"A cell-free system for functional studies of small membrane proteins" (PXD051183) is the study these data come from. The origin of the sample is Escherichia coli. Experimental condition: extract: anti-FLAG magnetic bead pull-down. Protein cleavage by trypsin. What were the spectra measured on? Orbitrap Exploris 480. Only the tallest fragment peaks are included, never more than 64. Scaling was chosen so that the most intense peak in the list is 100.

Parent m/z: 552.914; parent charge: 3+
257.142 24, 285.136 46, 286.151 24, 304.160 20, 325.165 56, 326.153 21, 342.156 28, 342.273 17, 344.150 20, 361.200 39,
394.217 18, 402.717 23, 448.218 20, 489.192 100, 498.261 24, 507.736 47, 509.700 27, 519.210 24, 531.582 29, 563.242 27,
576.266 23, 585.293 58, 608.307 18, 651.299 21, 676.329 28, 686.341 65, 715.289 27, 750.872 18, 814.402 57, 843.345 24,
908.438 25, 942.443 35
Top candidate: HFGM(+15.99)PEQQTSHWR
How sure: 99%
PTMs: oxidation on M4
Elemental formula: C72H101N23O21S
Cleavages seen: 9 of 12
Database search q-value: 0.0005
Protein match: Mechanosensitive channel MscK (mscK, P77338)
Protein's organism: Escherichia coli
Neutral mass: 1655.720 Da
Fragment annotation: b_4 = 489.19, y_5 = 686.34, y_4 = 585.29, y_6 = 814.40, b_2 = 285.14, y_2 = 361.20, y_7 = 942.44, p-CH4SO^3+ = 531.58, b_3 = 342.16, b_6 = 715.29, y_3 = 498.26, b_7 = 843.35, a_2 = 257.14, y_9-NH3^2+ = 576.27